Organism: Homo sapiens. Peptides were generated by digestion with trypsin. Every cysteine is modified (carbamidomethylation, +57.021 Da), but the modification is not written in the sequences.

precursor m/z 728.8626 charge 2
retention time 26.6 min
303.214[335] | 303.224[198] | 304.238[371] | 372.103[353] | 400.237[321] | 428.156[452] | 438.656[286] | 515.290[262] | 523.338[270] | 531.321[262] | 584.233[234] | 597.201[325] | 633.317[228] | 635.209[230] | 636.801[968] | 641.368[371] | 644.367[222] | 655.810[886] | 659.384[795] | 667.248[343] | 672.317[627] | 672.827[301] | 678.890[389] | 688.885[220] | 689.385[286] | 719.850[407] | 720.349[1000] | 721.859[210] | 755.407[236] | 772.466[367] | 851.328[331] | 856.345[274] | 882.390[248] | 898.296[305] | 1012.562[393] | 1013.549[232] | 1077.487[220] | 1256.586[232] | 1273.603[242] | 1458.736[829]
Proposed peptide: LAY(+79.97)QELQIDRK, 0.99
Modifications: phosphorylation on Y3 | Formula: C61H102N17O22P | Bonds covered: 8 of 10 | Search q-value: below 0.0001 | Protein match: ADP-ribosylation factor GTPase-activating protein 2 (ARFGAP2, Q8N6H7) | Position in protein: 276-286 | Residues whose order the peaks leave open: Q4-E5, I8-D9
Annotated peaks:
y2 303.214
y3-H2O 400.237
b3 428.156
y8^2 515.290
y4 531.321
y9^2 636.801
y5-H2O 641.368
b10^2 655.810
y5 659.384
b5-H2O 667.248
y10^2 672.317
p-H2O^2 719.850
p-NH3^2 720.349
y6 772.466